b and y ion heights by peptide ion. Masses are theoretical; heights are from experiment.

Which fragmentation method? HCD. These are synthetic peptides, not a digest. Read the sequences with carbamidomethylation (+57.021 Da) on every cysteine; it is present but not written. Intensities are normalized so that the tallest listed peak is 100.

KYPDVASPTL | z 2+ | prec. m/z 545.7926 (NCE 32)
330.202;100 <y3+>
761.383;87 <b7+>
132.102;37 <y1+>
233.150;31 <y2+>
959.483;28 <b9+>
674.351;25 <b6+>
417.234;24 <y4+>
292.166;22 <b2+>
603.314;15 <b5+>
799.420;9 <y8+>
504.245;8 <b4+>
381.195;7 <b7++>
480.245;7 <b9++>

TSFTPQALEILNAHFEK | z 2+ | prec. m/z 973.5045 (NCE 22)
755.407;100 <y13++>
1509.806;46 <y13+>
805.930;27 <y14++>
437.203;26 <b4+>
1100.573;15 <y9+>
879.465;15 <y15++>
1213.658;11 <y10+>
745.363;8 <y6+>
560.283;8 <y4+>
858.447;8 <y7+>
1284.695;8 <y11+>
1201.646;7 <b11+>
971.531;6 <y8+>
336.155;6 <b3+>
733.352;6 <b7+>
423.224;6 <y3+>
631.320;6 <y5+>
147.113;6 <y1+>
1412.753;5 <y12+>

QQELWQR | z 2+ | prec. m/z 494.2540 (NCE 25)
489.257;100 <y3+>
731.383;63 <y5+>
303.178;46 <y2+>
602.341;41 <y4+>
175.119;17 <y1+>
257.124;9 <b2+>
859.442;5 <y6+>
386.167;3 <b3+>
301.674;2 <y4++>
499.251;1 <b4+>
430.225;1 <y6++>
813.389;1 <b6+>

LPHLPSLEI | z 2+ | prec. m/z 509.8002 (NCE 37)
132.102;100 <y1+>
348.203;80 <b3+>
461.287;66 <b4+>
645.372;40 <b6+>
758.456;19 <b7+>
887.499;12 <b8+>
444.253;8 <b8++>
231.147;4 <b4++>
323.190;4 <b6++>

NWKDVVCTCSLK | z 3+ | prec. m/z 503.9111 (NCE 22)
768.338;100 <y6+>
643.320;58 <b5+>
605.302;50 <y10++>
608.307;48 <y5+>
384.673;35 <y6++>
698.342;21 <y11++>
742.388;17 <b6+>
507.260;14 <y4+>
371.698;11 <b6++>
434.207;10 <y7++>
451.713;8 <b7++>
301.130;7 <b2+>
147.113;5 <y1+>
304.657;5 <y5++>
867.406;5 <y7+>
347.229;4 <y3+>
322.164;4 <b5++>
544.251;4 <b4+>
1081.502;2 <y9+>
260.197;2 <y2+>
902.419;1 <b7+>
254.133;1 <y4++>
541.254;1 <y9++>
502.237;1 <b8++>

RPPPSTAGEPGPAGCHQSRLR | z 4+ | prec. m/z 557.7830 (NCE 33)
668.339;100 <y12++>
445.895;30 <y12+++>
619.812;23 <y11++>
893.448;21 <b9+>
591.301;18 <y10++>
764.405;17 <b8+>
394.537;12 <y10+++>
761.371;11 <y14++>
636.346;9 <b6+>
707.383;8 <b7+>
254.161;7 <b2+>
382.706;6 <b8++>
542.775;5 <y9++>
175.119;5 <y1+>
447.227;4 <b9++>
507.257;3 <y8++>
413.544;3 <y11+++>

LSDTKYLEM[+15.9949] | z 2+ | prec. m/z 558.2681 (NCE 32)
1002.445;100 <y8+>
166.053;95 <y1+>
915.413;78 <y7+>
201.123;60 <b2+>
800.386;52 <y6+>
708.356;46 <b6+>
699.338;31 <y5+>
571.243;29 <y4+>
295.096;24 <y2+>
821.440;15 <b7+>
408.180;14 <y3+>
417.198;12 <b4+>
950.483;11 <b8+>
545.293;8 <b5+>
316.150;8 <b3+>
411.224;3 <b7++>

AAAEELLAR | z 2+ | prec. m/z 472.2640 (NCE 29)
801.446;100 <y7+>
601.367;79 <y5+>
730.409;65 <y6+>
143.081;62 <b2+>
472.324;42 <y4+>
359.240;26 <y3+>
214.119;22 <b3+>
246.156;20 <y2+>
872.484;11 <y8+>
175.119;10 <y1+>
401.227;6 <y7++>
343.161;6 <b4+>
472.204;2 <b5+>
365.708;2 <y6++>
436.745;2 <y8++>
585.288;1 <b6+>
236.666;1 <y4++>

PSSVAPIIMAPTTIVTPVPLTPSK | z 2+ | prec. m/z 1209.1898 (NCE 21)
1450.852;100 <y14+>
967.528;89 <b10+>
765.451;55 <b8+>
1521.889;53 <y15+>
442.230;53 <b5+>
896.491;52 <b9+>
642.382;41 <y6+>
1652.929;38 <y16+>
988.579;32 <y19++>
652.366;24 <b7+>
838.503;22 <y8+>
1976.150;17 <y19+>
371.193;13 <b4+>
939.551;13 <y9+>
331.198;11 <y3+>

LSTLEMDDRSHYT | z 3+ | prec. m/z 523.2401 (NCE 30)
727.814;100 <y12++>
201.123;96 <b2+>
633.775;87 <y10++>
120.066;86 <y1+>
684.298;85 <y11++>
577.233;73 <y9++>
893.375;68 <y7+>
1024.415;42 <y8+>
1153.458;34 <y9+>
778.348;33 <y6+>
283.129;31 <y2+>
389.678;28 <y6++>
512.711;23 <y8++>
663.321;17 <y5+>
302.171;8 <b3+>
447.191;8 <y7++>

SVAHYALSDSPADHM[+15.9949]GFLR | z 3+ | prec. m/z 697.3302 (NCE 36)
395.204;100 <b4+>
530.256;85 <y9++>
492.293;82 <y4+>
629.304;77 <b6+>
187.108;65 <b2+>
175.119;63 <y1+>
558.267;61 <b5+>
776.387;46 <y6+>
742.388;43 <b7+>
639.328;41 <y5+>
573.772;40 <y10++>
1059.504;36 <y9+>
944.447;32 <b9+>
388.697;26 <y6++>
1031.479;21 <b10+>
288.203;21 <y2+>
962.451;20 <y8+>
446.211;16 <y7++>
766.862;14 <y14++>
1348.595;13 <y12+>
731.343;13 <y13++>
1146.536;12 <y10+>
258.145;12 <b3+>
564.770;11 <b11++>
829.420;10 <b8+>
674.801;9 <y12++>
481.729;9 <y8++>
516.243;7 <b10++>